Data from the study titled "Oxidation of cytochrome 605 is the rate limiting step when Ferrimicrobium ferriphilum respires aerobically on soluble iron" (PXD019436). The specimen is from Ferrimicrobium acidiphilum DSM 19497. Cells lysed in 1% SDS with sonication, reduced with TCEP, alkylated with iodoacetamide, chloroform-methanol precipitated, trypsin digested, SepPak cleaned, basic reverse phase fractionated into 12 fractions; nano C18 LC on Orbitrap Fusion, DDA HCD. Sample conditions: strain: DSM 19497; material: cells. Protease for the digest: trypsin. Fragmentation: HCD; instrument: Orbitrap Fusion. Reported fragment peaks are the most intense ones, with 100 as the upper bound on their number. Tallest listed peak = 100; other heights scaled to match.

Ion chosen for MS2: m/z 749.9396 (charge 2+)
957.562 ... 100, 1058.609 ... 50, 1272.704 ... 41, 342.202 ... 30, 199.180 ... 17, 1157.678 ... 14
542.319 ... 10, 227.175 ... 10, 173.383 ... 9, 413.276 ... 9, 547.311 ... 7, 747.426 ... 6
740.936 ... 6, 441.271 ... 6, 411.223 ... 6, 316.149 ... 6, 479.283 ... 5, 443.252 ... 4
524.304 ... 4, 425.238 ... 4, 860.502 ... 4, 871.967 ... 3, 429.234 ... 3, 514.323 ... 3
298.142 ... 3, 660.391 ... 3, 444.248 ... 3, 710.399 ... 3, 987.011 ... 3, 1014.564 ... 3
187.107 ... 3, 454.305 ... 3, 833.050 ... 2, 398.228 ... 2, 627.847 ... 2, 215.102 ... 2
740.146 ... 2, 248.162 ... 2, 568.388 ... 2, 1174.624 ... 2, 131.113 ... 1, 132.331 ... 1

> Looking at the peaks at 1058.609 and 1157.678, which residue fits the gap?
Between the peaks lies a gap of 99.069, matching valine (V), for which the residue mass is 99.068.

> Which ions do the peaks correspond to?
248.16 y2, 547.31 y5, 660.39 y6, 747.43 y7, 860.50 y8, 957.56 y9, 479.28 y9 2+, 1058.61 y10, 1157.68 y11, 1272.70 y12, 227.18 b2, 342.20 b3, 441.27 b4, 542.32 b5, 627.85 y12-H2O 2+, 524.30 b5-H2O, 199.18 a2, 413.28 a4, 514.32 a5, 740.94 parent-H2O 2+, 187.11 DV-CO internal, 215.10 DV internal, 298.14 DVT-H2O internal, 316.15 DVT internal, 429.23 LDVT internal

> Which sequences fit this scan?
LLDVTPLSLGIETK (confident)

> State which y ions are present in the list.
y2, y5, y6, y7, y8, y9, y10, y11 and y12.

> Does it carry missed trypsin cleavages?
Count: 0.

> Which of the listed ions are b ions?
b2, b3, b4 and b5.